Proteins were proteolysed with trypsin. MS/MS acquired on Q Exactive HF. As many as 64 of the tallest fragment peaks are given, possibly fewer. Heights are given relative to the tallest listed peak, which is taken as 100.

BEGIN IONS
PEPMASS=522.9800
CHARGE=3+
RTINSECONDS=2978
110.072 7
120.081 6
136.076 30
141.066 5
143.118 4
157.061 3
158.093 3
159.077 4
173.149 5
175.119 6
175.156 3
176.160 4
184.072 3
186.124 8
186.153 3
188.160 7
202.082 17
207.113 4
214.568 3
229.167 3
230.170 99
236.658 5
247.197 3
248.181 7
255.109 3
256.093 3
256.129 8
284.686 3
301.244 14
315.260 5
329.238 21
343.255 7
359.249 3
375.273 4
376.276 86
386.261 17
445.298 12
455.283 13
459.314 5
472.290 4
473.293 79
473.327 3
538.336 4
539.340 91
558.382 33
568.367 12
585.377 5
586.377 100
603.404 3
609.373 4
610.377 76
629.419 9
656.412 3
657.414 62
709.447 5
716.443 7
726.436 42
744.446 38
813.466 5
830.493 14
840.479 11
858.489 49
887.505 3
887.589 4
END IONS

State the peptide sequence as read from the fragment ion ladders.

Since the precursor at m/z 522.9800 has charge 3+, its neutral mass is 1565.918 Da.

With water plus a proton (19.018) as the starting point, the y ladder from the C-terminus reads:
y1 376.276: +357.258 = K(+229.16)
y2 539.340: +163.064 = Y
y3 610.377: +71.037 = A
y4 709.447: +99.070 = V
The gap from the last y ion to the whole peptide (MH+) is 857.48, which corresponds to an unassigned stretch

b series, N-terminal residue first, counted from a proton (1.007):
b1 329.238: +328.231 = V with the terminal +229.16
b2 386.261: +57.023 = G
b3 473.293: +87.032 = S
b4 586.377: +113.084 = L/I
b5 657.414: +71.037 = A
b6 744.446: +87.032 = S
b7 858.489: +114.043 = N

The matching sequence is [+229.1629]-VGSLASNVAYK[+229.1629], which has a calculated mass of 1565.918 Da. Caveat: nothing in these steps tells L from I.

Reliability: 99%
Ion assignments:
m/z 136.076: imm(Y)
m/z 141.066: int(AS-H2O)
m/z 159.077: int(AS)
m/z 184.072: int(SN-H2O)
m/z 202.082: int(SN)
m/z 230.170: tag ion
m/z 301.244: a1
m/z 329.238: b1
m/z 359.249: y1-NH3
m/z 376.276: y1
m/z 386.261: b2
m/z 445.298: a3
m/z 455.283: b3-H2O
m/z 473.293: b3
m/z 539.340: y2
m/z 558.382: a4
m/z 568.367: b4-H2O
m/z 586.377: b4
m/z 610.377: y3
m/z 629.419: a5
m/z 657.414: b5
m/z 709.447: y4
m/z 726.436: b6-H2O
m/z 744.446: b6
m/z 830.493: a7
m/z 840.479: b7-H2O
m/z 858.489: b7